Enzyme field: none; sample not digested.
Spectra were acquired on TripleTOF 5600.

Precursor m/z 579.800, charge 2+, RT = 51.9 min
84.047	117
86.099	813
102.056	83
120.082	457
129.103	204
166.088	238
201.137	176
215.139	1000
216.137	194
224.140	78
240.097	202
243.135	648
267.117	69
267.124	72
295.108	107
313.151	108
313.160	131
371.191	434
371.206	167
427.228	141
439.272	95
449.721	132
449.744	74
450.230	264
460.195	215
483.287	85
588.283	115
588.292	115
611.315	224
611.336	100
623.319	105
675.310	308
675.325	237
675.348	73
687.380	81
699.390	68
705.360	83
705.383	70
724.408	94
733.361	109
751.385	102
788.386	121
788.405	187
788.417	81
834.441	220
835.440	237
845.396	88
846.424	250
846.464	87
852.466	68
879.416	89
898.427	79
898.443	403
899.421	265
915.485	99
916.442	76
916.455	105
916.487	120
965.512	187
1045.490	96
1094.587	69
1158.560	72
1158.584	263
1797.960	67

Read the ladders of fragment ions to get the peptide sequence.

A precursor at m/z 579.800 with charge 2+ means a neutral mass of 1157.585 Da.

Reading from the C-terminal end, the y series starts at water plus a proton (19.018):
y1 166.088: +147.070 = F
y2 313.151: +147.063 = F
y3 460.195: +147.044 = M(+15.99)
y4 588.283: +128.088 = K
y5 675.310: +87.027 = S
y6 788.405: +113.095 = L/I
y7 916.455: +128.050 = Q
y8 1045.490: +129.035 = E
From the last y ion to the whole peptide (MH+): 113.10 = L/I

b ladder, starting at 1.007 for a proton, read from the N-terminus:
b2 243.135: +242.128 = maybe E + L/I, or K + N; order not shown
b3 371.191: +128.056 = Q
b? 699.390: +328.199 = a gap (residues unknown)
b? 846.424: +147.034 = M(+15.99)
From the last b ion to the whole peptide (MH+ - H2O): 294.16 = a gap (residues unknown)

Peptide: IEQLSKM[Oxidation]FF | calculated mass: 1157.579 Da. The masses do not tell L from I, so that choice is not read from the ladders.

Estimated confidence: very high
Fragment annotation: {"215.14": "a2", "86.10": "immonium L/I", "243.14": "b2", "120.08": "immonium F", "371.19": "b3", "898.44": "y7-H2O", "675.31": "y5", "899.42": "y7-NH3", "450.23": "y7-NH3 2+", "1158.58": "precursor", "846.42": "b7", "166.09": "y1", "611.32": "y5-CH4SO", "460.20": "y3", "216.14": "internal SK", "788.41": "y6", "449.72": "y7-H2O 2+", "84.05": "immonium E-H2O", "588.28": "y4", "313.15": "y2", "295.11": "internal M[Oxidation]F", "916.46": "y7", "1045.49": "y8", "724.41": "y6-CH4SO", "102.06": "immonium E", "267.12": "internal M[Oxidation]F-CO", "852.47": "y7-CH4SO", "699.39": "b6"}